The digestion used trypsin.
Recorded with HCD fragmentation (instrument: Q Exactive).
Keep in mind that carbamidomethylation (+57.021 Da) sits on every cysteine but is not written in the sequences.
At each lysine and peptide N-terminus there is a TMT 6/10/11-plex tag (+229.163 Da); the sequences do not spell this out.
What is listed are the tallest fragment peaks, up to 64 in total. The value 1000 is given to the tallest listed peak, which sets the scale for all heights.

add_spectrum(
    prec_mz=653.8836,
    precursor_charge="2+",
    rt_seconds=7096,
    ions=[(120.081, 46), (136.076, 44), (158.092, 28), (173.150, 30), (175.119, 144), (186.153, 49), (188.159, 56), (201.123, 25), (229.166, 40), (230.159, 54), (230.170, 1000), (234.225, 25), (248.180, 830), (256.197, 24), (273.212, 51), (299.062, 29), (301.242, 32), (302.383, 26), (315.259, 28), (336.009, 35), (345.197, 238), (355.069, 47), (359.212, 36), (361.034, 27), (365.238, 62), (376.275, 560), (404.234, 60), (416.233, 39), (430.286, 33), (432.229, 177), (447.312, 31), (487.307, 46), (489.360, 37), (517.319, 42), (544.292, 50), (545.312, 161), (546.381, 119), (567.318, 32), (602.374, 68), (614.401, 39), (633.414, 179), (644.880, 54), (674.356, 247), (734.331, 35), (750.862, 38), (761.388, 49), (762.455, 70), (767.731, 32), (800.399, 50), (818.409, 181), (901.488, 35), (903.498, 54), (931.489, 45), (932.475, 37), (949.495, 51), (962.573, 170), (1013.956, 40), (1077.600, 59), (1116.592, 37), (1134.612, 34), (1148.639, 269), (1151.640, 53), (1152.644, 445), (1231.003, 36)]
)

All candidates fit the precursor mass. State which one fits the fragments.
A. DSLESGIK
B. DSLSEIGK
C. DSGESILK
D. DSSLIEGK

A
Totals of matched b and y ions: 13 for A, 9 for B, 7 for C and 5 for D.

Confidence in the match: 99%
What each peak is:
230.170 whole tag
345.197 b1+
376.275 y1+
404.234 a2+
432.229 b2+
489.360 y2+
517.319 a3+
545.312 b3+
546.381 y3+
633.414 y4+
644.880 p-H2O++
674.356 b4+
761.388 b5+
762.455 y5+
800.399 b6-H2O+
818.409 b6+
903.498 a7+
931.489 b7+
962.573 y7+